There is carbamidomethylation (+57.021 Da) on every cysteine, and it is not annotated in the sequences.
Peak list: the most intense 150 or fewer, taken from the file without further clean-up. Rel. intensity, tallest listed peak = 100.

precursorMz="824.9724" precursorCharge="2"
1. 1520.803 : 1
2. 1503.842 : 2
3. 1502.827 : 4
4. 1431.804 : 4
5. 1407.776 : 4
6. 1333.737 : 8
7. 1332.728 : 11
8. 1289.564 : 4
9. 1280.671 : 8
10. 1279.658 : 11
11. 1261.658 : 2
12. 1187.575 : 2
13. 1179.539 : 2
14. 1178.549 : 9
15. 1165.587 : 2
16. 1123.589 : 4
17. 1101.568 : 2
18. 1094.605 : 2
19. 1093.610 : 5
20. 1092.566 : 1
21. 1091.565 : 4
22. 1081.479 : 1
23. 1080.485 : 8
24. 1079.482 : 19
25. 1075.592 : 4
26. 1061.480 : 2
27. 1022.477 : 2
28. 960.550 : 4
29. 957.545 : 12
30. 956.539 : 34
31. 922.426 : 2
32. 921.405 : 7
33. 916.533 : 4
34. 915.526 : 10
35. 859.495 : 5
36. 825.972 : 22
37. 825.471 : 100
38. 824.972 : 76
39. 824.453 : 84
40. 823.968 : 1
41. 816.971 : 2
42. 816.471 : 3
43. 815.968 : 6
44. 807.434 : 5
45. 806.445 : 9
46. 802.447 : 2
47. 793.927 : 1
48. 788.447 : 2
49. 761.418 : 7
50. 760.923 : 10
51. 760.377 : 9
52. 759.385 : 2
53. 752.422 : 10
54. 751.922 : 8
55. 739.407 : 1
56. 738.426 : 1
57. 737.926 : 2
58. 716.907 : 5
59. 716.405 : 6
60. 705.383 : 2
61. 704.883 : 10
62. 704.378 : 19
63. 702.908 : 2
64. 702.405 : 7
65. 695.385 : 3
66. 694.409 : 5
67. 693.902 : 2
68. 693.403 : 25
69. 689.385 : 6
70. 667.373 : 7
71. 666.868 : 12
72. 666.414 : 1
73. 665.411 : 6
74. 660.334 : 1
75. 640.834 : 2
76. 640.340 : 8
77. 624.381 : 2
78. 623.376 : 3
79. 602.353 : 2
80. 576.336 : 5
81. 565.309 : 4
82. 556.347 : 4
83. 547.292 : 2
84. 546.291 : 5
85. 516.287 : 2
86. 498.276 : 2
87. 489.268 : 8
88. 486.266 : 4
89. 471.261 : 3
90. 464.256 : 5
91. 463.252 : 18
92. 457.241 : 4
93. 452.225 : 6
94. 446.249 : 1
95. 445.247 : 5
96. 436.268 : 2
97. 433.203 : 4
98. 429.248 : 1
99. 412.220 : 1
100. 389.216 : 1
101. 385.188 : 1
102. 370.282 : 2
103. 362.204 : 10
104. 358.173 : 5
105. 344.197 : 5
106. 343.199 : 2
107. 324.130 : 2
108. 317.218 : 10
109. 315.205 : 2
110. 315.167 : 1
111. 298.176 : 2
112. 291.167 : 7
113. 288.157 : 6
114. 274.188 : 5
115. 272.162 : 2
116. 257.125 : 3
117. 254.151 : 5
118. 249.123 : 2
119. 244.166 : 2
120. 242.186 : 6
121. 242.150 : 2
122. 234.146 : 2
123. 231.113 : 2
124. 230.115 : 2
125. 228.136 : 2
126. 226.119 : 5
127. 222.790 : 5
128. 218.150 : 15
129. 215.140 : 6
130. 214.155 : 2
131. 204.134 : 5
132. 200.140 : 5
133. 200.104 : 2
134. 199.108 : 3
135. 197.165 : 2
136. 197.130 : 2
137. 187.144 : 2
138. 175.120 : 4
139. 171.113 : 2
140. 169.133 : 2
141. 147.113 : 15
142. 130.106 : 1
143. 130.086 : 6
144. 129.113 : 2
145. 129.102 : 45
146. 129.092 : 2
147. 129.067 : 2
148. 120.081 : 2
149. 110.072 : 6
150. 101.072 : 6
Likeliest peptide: KIKGEHPGLSIGDVAK
Posterior probability: 0.99
Modified residues: none | Chemical formula: C73H125N21O22 | Monoisotopic mass: 1647.9308 Da | Cleavages seen: 12 of 15 | Measured neutral mass: 1647.930 Da
Fragment annotation: 110.072 imm H, 129.102 y1-H2O, 130.086 y1-NH3, 130.106 y1-H2O isotope, 147.113 y1, 171.113 internal GL, 200.140 y2-H2O, 218.150 y2, 242.186 b2, 315.167 internal KGE, 317.218 y3, 324.130 internal GEH, 370.282 b3, 452.225 internal KGEH, 471.261 y5-H2O, 489.268 y5, 556.347 b5, 602.353 y6, 640.340 y13++, 665.411 a6, 666.414 a6 isotope, 666.868 b13++, 667.373 b13++ isotope, 689.385 y7, 693.403 b6, 694.409 b6 isotope, 695.385 y14-H2O++, 704.378 y14++, 704.883 y14++ isotope, 705.383 y14++ 2nd isotope, 716.405 b14++, 716.907 b14++ isotope, 751.922 b15++, 752.422 y15-NH3++, 760.923 y15++, 761.418 y15++ isotope, 815.968 p-H2O++, 816.471 p-H2O++ isotope, 816.971 p-H2O++ 2nd isotope, 824.972 p++, 825.471 p++ isotope, 825.972 p++ 2nd isotope, 859.495 y9, 956.539 y10, 957.545 y10 isotope, 960.550 b9, 1075.592 y11-H2O, 1093.610 y11, 1094.605 y11 isotope, 1261.658 y13-H2O, 1279.658 y13, 1280.671 y13 isotope, 1332.728 b13, 1333.737 b13 isotope, 1407.776 y14, 1431.804 b14, 1502.827 b15, 1503.842 b15 isotope

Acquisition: Species of origin: Homo sapiens. Fragmentation used: HCD.